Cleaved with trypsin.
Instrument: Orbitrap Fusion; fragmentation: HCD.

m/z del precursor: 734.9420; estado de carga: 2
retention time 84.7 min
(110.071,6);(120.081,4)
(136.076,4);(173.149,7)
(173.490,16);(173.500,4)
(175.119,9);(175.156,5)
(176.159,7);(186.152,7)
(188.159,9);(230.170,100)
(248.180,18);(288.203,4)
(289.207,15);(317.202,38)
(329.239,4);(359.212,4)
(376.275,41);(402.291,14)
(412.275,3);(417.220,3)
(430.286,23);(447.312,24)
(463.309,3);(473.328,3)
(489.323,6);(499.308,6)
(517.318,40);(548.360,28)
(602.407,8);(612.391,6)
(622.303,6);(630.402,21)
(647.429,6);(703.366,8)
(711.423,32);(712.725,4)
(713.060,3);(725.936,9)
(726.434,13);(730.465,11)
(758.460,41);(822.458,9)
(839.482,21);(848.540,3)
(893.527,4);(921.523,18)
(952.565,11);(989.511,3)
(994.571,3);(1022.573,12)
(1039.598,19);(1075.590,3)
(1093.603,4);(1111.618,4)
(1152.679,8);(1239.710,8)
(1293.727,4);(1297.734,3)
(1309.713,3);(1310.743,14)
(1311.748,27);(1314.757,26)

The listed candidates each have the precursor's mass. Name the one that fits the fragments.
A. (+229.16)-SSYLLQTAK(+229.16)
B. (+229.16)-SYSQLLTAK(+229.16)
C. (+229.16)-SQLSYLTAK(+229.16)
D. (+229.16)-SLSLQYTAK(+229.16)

Answer: D

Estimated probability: 0.99
Matched peaks:
| m/z | ion |
|---|---|
| 376.275 | y1 |
| 447.312 | y2 |
| 548.360 | y3 |
| 711.423 | y4 |
| 839.482 | y5 |
| 952.565 | y6 |
| 1039.598 | y7 |
| 1152.679 | y8 |
| 317.202 | b1 |
| 430.286 | b2 |
| 517.318 | b3 |
| 630.402 | b4 |
| 758.460 | b5 |
| 921.523 | b6 |
| 1022.573 | b7 |
| 1093.603 | b8 |
| 822.458 | y5-NH3 |
| 412.275 | b2-H2O |
| 499.308 | b3-H2O |
| 612.391 | b4-H2O |
| 1075.590 | b8-H2O |
| 289.207 | a1 |
| 402.291 | a2 |
| 489.323 | a3 |
| 602.407 | a4 |
| 730.465 | a5 |
| 893.527 | a6 |
| 994.571 | a7 |
| 725.936 | prec-H2O++ |
| 726.434 | prec-NH3++ |
| 136.076 | immonium Y |
| 230.170 | whole tag |